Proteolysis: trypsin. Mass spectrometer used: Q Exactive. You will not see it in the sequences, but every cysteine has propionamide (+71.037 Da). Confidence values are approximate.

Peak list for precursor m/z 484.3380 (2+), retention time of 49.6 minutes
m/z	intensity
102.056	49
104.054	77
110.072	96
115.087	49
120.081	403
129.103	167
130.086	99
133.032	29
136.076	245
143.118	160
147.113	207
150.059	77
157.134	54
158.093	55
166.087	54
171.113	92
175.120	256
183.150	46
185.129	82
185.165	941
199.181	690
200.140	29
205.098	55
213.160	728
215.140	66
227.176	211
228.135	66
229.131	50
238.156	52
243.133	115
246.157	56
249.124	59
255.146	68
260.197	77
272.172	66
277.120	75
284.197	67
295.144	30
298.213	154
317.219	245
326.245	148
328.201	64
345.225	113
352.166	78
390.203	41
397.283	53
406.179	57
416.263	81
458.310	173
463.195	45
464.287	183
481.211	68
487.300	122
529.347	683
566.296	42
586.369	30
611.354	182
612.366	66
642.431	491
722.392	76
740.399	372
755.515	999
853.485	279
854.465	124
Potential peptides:
- LVLLALVAR, probability 99%
Molecular formula: C46H86N12O10; Calculated mass: 966.6590 Da; Order taken from the database: L1-V2
What each peak is: 755.515: y7 | 185.165: a2 | 213.160: b2 | 199.181: internal LL-CO | 529.347: y5 | 642.431: y6 | 175.120: y1 | 227.176: internal LL | 458.310: y4 | 143.118: internal VA-CO | 298.213: internal LLA | 326.245: b3 | 345.225: y3 | 171.113: internal VA | 185.129: internal LA | 284.197: internal ALV | 328.201: y3-NH3 | 246.157: y2 | 158.093: y1-NH3 | 157.134: internal LA-CO | 397.283: internal VLLA | 229.131: y2-NH3